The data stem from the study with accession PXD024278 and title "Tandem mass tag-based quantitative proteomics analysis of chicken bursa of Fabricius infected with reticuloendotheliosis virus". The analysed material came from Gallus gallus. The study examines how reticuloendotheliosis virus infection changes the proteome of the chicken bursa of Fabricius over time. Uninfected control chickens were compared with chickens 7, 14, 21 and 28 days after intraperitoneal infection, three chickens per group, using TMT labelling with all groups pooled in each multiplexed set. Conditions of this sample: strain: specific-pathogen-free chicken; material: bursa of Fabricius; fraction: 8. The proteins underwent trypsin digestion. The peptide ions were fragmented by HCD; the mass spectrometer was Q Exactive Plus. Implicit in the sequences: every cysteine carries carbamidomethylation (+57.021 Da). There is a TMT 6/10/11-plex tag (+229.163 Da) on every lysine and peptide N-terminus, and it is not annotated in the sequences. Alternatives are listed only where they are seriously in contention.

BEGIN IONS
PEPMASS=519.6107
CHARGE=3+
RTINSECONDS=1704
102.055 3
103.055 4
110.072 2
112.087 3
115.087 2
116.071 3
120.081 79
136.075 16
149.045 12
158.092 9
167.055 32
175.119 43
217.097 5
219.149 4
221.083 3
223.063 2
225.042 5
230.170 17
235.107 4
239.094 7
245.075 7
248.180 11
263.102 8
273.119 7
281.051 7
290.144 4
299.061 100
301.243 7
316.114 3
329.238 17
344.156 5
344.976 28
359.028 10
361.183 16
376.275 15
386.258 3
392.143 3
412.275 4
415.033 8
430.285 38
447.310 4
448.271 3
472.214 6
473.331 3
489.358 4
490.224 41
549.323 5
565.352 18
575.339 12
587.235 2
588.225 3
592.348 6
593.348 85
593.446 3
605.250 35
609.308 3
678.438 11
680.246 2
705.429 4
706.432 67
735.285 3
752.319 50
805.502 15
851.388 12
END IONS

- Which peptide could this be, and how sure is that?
  VTYLVFDEADR
Chance of being right: 99%
Alternative assignments: none

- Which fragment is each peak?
  immonium E	102.055
immonium R-NH3	112.087
immonium F	120.081
immonium Y	136.075
y1-NH3	158.092
y1	175.119
tag ion	230.170
internal FD-CO	235.107
internal DE	245.075
internal FD	263.102
y2-NH3	273.119
y2	290.144
a1	301.243
internal DEA	316.114
b1	329.238
y3-NH3	344.156
y3	361.183
internal FDE	392.143
b2-H2O	412.275
b2	430.285
y4-H2O	472.214
y4	490.224
a3	565.352
b3-H2O	575.339
y5-H2O	587.235
y5-NH3	588.225
b3	593.348
y5	605.250
a4	678.438
b4	706.432
y6	752.319
b5	805.502
y7	851.388